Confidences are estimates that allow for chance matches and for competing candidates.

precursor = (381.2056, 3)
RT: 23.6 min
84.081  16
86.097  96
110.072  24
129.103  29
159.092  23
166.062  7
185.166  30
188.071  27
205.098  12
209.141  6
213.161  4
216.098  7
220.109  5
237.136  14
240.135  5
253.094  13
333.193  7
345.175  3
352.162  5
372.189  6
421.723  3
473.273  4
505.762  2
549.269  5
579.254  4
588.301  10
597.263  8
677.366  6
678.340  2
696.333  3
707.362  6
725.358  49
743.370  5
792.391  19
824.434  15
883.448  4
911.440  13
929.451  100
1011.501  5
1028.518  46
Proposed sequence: IVHDKSEKW
Match probability: 0.99
Monoisotopic mass: 1140.5928 Da
Precursor error: +1.9 ppm
Share of listed intensity explained: 69%
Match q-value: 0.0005
Measured neutral mass: 1140.595 Da
Assignments:
ion	m/z
y1	205.10
y2	333.19
y4	549.27
y5	677.37
y6	792.39
y7	929.45
y8	1028.52
b2	213.16
y7-H2O	911.44
y8-NH3	1011.50
y8-H2O++	505.76
a2	185.17
int. VH-CO	209.14
int. VH	237.14
int. HD	253.09
int. VHD	352.16
int. KSEK	473.27
imm. K-NH3	84.08
imm. L/I	86.10
imm. H	110.07
imm. W	159.09

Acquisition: Organism: Homo sapiens. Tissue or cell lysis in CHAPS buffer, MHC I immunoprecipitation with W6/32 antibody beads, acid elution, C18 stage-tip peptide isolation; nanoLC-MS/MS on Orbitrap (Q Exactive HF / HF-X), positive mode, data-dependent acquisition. Recorded for this sample: extract: MHC class I immunoprecipitated peptides. Digestion: none; peptides measured without protease treatment.